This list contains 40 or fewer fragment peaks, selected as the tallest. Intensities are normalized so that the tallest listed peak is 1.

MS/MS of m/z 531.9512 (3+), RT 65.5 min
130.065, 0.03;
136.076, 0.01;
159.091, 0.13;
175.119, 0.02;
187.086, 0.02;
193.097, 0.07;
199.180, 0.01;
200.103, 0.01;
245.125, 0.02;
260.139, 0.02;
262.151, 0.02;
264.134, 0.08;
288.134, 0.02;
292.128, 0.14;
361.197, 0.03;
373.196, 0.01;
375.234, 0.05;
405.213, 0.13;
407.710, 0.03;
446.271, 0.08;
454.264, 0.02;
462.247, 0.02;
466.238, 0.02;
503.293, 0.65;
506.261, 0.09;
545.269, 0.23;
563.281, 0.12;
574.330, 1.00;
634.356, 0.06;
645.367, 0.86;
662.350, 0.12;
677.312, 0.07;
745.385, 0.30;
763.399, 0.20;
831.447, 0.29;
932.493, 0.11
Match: (cam)-YALTGVTWAAGALSR, 75%; or another sequence or form, 25%
Measured neutral mass: 1592.832 Da
Peak labels: y1 175.119, y2 262.151, y3 375.234, y4 446.271, y5 503.293, y6 574.330, y7 645.367, y8 831.447, y9 932.493, b2 292.128, b3 405.213, b4 506.261, b5 563.281, b6 662.350, b7 763.399, y2-NH3 245.125, y8-NH3++ 407.710, b5-H2O 545.269, b7-H2O 745.385, a1 193.097, a2 264.134, a6 634.356, int(AAG) 200.103, int(TW-CO) 260.139, int(TW) 288.134, immonium Y 136.076, immonium W 159.091

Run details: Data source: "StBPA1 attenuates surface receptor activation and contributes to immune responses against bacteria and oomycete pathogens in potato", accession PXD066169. Sample organism: Solanum tuberosum. GST-StBPA incubated with MBP-StBAK1 kinase domain (30°C, 40 min); FASP digestion with DTT/IAM and trypsin; nanoAcquity nanoLC on a C18 column with a 65 min gradient; Q Exactive, data-dependent top-10 MS/MS. Sample details: material: recombinant protein (GST-StBPA) in vitro kinase reaction; treatment: MBP-StBAK1 kinase domain. Digestion enzyme: trypsin. Instrument = Q Exactive.